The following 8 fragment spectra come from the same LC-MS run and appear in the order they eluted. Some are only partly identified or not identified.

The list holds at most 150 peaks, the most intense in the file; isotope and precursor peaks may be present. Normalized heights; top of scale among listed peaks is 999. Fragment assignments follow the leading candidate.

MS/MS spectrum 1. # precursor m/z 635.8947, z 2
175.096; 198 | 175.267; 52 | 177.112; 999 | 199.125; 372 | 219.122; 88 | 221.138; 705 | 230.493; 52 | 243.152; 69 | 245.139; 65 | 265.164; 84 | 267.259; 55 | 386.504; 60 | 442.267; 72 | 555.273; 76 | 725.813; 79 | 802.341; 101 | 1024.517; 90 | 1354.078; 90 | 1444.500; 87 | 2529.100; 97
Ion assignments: none made
Ranking: no reliable match

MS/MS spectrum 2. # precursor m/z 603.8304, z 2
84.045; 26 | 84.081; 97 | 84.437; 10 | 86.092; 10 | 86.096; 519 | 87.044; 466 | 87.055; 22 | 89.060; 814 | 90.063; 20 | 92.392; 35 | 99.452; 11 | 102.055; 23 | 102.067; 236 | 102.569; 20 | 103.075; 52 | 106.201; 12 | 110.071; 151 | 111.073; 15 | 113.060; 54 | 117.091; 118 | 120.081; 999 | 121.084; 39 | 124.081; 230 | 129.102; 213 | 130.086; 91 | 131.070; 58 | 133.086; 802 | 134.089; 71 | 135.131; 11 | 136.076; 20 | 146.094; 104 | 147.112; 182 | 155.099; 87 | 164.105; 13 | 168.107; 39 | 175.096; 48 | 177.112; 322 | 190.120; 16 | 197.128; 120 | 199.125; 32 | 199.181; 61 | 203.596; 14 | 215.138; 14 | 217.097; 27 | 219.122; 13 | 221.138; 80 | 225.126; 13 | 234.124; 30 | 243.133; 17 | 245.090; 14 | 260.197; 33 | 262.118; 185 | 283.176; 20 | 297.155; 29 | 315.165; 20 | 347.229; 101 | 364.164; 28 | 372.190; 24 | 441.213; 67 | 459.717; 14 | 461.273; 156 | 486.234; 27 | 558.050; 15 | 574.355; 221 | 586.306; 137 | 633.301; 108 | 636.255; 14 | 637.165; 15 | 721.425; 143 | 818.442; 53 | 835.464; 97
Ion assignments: 147.112: y1, 260.197: y2, 347.229: y3, 461.273: y4, 574.355: y5, 721.425: y6, 835.464: y7, 225.126: b2, 372.190: b3, 486.234: b4, 633.301: b5, 129.102: y1-18, 130.086: y1-17, 818.442: y7-17, 84.045: a1, 197.128: a2, 297.155: LNS-18 internal, 315.165: LNS internal, 84.081: imm K-17, 86.096: imm L/I, 87.055: imm N, 120.081: imm F, 121.084: imm F+i
Ranking:
- (pyro)-QLFNFLNSIK [0.98]

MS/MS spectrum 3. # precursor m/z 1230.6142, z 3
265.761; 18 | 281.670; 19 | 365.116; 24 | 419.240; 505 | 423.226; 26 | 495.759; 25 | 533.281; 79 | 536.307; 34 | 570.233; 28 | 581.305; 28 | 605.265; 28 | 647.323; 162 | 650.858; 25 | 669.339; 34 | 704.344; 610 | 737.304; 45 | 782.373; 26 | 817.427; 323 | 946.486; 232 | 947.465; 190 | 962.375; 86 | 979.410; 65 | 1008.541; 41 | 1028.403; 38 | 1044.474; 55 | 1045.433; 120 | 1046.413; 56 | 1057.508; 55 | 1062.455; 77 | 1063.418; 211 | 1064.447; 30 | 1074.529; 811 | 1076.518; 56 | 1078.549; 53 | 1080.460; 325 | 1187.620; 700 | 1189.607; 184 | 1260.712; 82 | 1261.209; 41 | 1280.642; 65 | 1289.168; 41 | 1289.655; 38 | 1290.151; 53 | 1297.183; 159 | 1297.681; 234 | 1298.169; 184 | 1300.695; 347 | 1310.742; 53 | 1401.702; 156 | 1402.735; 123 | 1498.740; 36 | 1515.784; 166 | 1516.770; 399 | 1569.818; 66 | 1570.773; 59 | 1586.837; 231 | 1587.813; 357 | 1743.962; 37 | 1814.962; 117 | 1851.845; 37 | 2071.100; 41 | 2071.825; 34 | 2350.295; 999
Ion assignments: none made
Ranking: unknown

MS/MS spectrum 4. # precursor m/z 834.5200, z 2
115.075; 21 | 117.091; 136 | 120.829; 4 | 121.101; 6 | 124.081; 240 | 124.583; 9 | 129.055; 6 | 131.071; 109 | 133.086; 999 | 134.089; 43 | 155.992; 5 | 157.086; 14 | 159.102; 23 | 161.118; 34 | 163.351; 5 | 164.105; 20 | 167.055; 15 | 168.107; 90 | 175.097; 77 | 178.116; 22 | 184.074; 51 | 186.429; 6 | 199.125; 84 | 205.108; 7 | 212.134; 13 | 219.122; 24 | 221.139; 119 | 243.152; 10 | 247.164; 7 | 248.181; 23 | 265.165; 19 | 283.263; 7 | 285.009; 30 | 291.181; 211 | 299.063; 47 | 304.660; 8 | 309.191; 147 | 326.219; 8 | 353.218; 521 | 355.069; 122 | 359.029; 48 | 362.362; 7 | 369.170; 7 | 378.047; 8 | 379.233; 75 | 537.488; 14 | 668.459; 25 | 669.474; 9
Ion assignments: none made
Ranking: none found

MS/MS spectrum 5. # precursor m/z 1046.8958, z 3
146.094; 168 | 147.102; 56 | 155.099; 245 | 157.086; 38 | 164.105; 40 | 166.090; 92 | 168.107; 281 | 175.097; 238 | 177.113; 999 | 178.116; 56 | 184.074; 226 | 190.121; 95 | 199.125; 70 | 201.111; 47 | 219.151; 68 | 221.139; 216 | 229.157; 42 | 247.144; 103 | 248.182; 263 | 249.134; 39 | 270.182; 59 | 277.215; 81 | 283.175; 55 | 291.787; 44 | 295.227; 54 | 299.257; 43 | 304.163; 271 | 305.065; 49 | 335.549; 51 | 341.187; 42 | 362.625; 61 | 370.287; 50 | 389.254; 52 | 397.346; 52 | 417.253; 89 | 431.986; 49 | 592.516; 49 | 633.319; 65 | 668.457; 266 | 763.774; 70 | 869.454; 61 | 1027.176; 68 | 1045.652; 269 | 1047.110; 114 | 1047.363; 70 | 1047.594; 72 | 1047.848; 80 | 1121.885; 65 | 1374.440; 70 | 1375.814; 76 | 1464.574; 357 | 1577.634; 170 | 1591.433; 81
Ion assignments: none made
Ranking: unknown

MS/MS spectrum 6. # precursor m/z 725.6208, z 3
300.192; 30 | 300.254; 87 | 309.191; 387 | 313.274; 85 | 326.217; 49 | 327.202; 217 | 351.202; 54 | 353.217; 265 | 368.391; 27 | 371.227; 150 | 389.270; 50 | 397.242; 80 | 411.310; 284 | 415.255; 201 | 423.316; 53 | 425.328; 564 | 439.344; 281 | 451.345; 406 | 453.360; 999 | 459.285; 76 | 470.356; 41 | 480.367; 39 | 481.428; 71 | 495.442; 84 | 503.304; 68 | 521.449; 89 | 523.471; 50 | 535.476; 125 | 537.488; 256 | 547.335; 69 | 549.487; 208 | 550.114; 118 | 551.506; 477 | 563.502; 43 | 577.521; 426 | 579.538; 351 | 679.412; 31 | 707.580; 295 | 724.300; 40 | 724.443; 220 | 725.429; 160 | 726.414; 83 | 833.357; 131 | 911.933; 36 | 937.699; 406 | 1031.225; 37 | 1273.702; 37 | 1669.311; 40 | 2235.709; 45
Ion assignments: none made
Ranking: no peptide assigned

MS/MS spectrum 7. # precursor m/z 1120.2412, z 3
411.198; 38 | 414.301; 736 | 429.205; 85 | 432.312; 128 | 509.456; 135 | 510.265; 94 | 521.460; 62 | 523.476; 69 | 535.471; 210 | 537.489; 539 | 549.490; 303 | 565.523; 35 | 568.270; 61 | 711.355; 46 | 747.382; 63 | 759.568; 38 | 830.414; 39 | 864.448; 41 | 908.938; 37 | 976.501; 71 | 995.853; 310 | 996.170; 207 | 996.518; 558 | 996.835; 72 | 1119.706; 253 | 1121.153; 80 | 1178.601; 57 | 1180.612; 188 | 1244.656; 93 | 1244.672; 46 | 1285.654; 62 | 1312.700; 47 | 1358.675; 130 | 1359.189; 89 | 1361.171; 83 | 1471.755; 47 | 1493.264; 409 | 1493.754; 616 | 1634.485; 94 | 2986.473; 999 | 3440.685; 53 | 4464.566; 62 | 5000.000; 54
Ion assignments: none made
Ranking: no reliable match

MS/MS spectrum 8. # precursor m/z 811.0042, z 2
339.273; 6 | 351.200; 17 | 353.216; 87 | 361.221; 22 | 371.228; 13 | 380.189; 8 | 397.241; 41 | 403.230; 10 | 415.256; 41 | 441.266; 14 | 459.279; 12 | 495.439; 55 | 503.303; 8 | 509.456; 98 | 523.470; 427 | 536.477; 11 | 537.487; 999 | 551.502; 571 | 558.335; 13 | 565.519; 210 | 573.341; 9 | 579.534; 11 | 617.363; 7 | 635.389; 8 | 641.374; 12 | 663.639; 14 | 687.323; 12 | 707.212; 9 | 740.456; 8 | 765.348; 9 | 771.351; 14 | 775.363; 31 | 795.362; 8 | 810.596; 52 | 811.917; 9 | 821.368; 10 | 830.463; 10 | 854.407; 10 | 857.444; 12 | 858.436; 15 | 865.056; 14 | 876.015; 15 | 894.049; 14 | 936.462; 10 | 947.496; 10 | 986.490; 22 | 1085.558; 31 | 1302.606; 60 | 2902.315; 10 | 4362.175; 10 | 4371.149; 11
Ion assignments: none made
Ranking: none found

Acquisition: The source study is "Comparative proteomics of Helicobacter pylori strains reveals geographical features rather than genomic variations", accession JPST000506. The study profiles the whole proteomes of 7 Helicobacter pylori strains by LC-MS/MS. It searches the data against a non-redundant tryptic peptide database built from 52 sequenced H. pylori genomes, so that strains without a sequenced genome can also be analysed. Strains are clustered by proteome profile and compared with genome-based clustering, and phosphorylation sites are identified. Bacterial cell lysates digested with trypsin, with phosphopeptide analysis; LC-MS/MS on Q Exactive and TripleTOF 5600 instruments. Protease: trypsin.